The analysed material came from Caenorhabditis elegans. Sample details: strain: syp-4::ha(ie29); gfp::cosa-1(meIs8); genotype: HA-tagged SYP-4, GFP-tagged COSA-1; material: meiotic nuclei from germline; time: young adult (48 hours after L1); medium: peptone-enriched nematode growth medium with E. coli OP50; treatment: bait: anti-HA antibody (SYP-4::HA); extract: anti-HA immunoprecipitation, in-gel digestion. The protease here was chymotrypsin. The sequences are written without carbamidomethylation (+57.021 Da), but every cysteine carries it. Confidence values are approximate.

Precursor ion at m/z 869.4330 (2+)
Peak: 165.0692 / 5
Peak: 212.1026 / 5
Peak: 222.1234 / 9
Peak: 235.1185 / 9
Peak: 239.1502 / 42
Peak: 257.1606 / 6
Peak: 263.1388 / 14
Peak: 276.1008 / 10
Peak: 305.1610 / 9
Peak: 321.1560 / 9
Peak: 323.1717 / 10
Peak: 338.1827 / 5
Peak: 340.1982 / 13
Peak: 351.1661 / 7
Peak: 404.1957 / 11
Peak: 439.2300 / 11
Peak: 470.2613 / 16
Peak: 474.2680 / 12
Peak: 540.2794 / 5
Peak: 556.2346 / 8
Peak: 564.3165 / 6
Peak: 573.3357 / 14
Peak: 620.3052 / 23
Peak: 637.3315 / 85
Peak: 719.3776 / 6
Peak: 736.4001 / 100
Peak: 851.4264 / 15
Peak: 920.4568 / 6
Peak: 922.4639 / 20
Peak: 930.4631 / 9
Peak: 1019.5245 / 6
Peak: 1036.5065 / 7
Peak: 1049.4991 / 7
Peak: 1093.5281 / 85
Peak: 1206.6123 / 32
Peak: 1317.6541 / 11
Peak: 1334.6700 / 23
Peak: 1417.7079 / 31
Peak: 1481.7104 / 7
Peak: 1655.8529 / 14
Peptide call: QKM(ox)QLGNADVPTTRY
Conf.: 99%
Modifications: oxidation on M3
Theoretical neutral mass: 1736.8516 Da
Mass error: -0.1 ppm
Bond coverage: 12 of 14
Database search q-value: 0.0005
Taxon: Caenorhabditis elegans
Stretches of unproven order: Q1-K2, R14-Y15
Peak identities:
  239.1502 b2-H2O
  257.1606 b2
  276.1008 int. M(ox)Q
  321.1560 y2-NH3
  338.1827 y2
  340.1982 b3-CH4SO
  404.1957 b3
  439.2300 y3
  540.2794 y4
  620.3052 y5-NH3
  637.3315 y5
  719.3776 y6-NH3
  736.4001 y6
  851.4264 y7
  922.4639 y8
  1036.5065 y9
  1093.5281 y10
  1206.6123 y11
  1317.6541 y12-NH3
  1334.6700 y12
  1417.7079 y13-CH4SO
  1481.7104 y13